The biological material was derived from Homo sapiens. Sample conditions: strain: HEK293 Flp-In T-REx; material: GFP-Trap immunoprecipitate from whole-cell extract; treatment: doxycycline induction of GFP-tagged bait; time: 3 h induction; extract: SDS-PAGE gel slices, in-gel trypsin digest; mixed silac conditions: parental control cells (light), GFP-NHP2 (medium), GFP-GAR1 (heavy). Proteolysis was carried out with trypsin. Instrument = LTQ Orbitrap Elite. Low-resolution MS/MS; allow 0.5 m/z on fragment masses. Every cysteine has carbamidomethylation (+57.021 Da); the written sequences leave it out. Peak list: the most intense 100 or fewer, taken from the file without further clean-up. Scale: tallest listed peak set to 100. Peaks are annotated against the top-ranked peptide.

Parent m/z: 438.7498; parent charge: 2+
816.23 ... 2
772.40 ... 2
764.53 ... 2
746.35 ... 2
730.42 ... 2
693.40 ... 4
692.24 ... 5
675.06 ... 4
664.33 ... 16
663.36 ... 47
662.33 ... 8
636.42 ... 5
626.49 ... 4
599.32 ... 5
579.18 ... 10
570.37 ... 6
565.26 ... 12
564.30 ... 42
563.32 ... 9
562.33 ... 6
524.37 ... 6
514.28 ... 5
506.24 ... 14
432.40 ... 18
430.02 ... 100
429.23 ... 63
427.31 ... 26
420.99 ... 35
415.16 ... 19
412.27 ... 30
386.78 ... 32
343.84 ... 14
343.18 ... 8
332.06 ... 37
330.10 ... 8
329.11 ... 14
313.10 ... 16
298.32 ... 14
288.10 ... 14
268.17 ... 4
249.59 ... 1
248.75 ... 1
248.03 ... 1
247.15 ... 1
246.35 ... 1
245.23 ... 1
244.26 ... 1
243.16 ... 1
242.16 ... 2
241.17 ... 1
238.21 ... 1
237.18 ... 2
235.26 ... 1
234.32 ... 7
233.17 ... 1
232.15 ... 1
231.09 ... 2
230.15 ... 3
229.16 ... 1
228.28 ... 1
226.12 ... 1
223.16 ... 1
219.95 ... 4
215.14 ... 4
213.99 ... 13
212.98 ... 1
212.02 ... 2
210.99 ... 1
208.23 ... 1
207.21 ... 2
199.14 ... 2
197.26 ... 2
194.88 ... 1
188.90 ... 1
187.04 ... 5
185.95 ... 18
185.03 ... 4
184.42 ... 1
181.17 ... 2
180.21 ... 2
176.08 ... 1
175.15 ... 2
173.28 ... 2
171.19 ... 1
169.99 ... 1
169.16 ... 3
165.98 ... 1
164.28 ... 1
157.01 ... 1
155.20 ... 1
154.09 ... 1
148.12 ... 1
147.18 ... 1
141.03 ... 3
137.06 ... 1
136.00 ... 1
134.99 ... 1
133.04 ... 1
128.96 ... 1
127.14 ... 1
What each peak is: y1 at 185.03; a2 at 185.95; b2-17 at 197.26; b2 at 213.99; y2 at 298.32; b3 at 313.10; y5^2 at 332.06; y3 at 427.31; precursor-18^2 at 430.02; b4-18 at 432.40; b5-17 at 562.33; y4 at 564.30; y4+i at 565.26; b5 at 579.18; y5 at 663.36; y5+i at 664.33; b6 at 692.24
Proposed peptide: NVVHELR[Label:13C(6)15N(4)]
Posterior probability: 0.98
Calculated mass: 875.4853 Da; Matched intensity: 49%; Bond coverage: 5 of 6; From protein: Cytoplasmic dynein 1 heavy chain 1 (DYNC1H1, Q14204); Species: Homo sapiens